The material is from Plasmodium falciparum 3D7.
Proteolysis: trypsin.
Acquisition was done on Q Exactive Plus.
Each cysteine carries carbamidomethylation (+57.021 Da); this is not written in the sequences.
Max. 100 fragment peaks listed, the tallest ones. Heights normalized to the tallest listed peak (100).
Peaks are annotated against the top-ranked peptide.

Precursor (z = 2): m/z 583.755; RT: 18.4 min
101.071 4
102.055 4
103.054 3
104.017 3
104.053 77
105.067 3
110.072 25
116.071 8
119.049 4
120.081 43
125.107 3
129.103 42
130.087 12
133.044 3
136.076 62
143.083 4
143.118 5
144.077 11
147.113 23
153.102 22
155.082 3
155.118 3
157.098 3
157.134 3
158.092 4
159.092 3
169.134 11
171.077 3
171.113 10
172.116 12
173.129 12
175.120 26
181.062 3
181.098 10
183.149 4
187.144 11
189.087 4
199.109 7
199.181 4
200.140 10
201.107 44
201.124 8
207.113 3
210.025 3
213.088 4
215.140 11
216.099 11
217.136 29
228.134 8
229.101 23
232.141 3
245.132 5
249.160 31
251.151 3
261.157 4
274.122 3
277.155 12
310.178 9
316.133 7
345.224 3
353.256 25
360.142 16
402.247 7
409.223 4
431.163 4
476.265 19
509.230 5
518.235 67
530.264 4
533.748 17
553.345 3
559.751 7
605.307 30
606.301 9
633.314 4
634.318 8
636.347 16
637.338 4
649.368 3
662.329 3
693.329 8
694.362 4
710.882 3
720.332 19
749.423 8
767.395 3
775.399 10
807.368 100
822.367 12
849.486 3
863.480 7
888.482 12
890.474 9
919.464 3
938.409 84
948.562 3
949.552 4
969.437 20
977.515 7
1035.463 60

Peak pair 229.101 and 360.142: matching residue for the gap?
The gap equals 131.041 and corresponds to methionine (M), which has a residue mass of 131.040.

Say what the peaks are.
807.368: y7+
938.409: y8+
104.053: immonium M
518.235: y9++
1035.463: y9+
201.107: a2+
605.307: y5+
217.136: int. ML-CO
175.120: y1+
229.101: b2+
476.265: y4+
720.332: y6+
360.142: b3+
171.113: int. LG
316.133: int. PMS
245.132: int. ML
509.230: y9-H2O++
143.118: int. LG-CO
102.055: immonium E
431.163: int. PMSD
158.092: y1-NH3+
345.224: y3+
232.141: y2+

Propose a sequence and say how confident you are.
1) MPMSDEMLGR: 99%